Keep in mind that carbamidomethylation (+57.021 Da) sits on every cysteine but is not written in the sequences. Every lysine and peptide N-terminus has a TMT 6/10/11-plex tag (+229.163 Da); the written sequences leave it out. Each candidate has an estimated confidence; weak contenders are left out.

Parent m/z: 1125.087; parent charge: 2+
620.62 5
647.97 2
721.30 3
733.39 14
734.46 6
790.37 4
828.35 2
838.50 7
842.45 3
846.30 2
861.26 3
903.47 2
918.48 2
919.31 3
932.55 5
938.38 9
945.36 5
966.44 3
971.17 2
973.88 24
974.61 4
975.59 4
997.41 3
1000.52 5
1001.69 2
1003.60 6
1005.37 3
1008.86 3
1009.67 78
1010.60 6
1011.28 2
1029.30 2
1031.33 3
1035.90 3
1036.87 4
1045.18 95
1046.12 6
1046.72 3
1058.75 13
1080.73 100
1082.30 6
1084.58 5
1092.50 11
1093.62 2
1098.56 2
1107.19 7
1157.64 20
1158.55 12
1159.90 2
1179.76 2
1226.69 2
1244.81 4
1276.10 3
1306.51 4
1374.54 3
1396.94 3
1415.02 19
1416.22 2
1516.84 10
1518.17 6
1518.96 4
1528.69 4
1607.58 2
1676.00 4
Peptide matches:
#1 GFEGLPDLVSGLNFEAAAAAA - 90%
Modifications: only the fixed ones | Chemical formula: C99[13C]4H158N23[15N]O32 | Matched intensity: 21% | Bond coverage: 7 of 20 | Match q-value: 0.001 | Protein: Nascent polypeptide-associated complex subunit beta (PAPYR_10044, A0ABQ8U6W8) | Location: 116-136 | Observed mass: 2248.159 Da | Peptide ends: one end was not made by the enzyme | Order not shown by the fragments: G1-L5, P6-L8, G11-L12, E15-A21
Peak assignments: {"1157.64": "b9", "1415.02": "b12", "733.39": "b5", "1058.75": "b8", "1158.55": "b9 iso1", "1092.50": "y12", "1516.84": "y16", "734.46": "b5 iso1", "1244.81": "b10", "1676.00": "b14", "1396.94": "b12-H2O", "721.30": "y8", "1093.62": "y12 iso1", "1416.22": "b12 iso1", "1226.69": "b10-H2O"}

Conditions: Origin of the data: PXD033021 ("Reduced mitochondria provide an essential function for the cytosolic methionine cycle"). Source organism: Paratrimastix pyriformis. Sample conditions: material: cells; tmt channels: differential centrifugation subcellular fractions (LOPIT). The proteins underwent trypsin digestion. Which instrument and fragmentation? Orbitrap Fusion and CID. Fragment tolerance: 0.5 m/z.